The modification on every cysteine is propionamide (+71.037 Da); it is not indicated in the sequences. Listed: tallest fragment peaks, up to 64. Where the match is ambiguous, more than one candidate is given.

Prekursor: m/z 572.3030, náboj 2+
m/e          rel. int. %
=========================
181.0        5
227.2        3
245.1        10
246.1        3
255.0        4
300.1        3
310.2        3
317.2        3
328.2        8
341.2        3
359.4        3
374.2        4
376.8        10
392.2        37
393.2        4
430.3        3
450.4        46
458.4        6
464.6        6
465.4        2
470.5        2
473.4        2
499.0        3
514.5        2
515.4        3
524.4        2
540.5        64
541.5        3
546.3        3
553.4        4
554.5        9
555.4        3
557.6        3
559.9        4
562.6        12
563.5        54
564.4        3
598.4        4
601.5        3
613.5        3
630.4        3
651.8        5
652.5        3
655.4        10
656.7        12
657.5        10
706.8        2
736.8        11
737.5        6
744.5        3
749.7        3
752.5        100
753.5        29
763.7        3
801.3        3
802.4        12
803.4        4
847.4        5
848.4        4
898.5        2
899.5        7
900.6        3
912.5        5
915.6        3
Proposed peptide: M[Oxidation]PFPGPALAAR (firm, 99%)
PTMs: oxidation on M1 | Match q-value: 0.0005 | Observed mass: 1142.591 Da | Stretches of unproven order: M1-P2, P6-A7, A10-R11
Assigned peaks: 317.2 -> y3, 430.3 -> y4, 598.4 -> y6, 655.4 -> y7, 328.2 -> y7^2, 752.5 -> y8, 376.8 -> y8^2, 899.5 -> y9, 450.4 -> y9^2, 245.1 -> b2, 392.2 -> b3, 546.3 -> b5, 898.5 -> b9, 300.1 -> y3-NH3, 227.2 -> b2-H2O, 374.2 -> b3-H2O, 563.5 -> parent-H2O^2, 393.2 -> b3 13C, 753.5 -> y8 13C, 900.6 -> y9 13C

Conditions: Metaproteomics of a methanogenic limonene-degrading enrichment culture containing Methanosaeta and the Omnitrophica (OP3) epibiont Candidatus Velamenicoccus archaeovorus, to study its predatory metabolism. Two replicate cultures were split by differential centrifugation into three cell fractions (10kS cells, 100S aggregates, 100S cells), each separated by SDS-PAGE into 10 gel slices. Recorded for this sample: run type: fraction series; organism: Methanosaeta and Candidatus Velamenicoccus archaeovorus (enrichment culture); material: cells; medium: methanogenic medium with limonene as carbon source; extract: 10 000 S pellet (10kS cells); fraction: gel slice 02. Digestion: trypsin. Spectra from LTQ Orbitrap Velos, fragmentation method CID. Fragment m/z values are accurate only to about 0.5.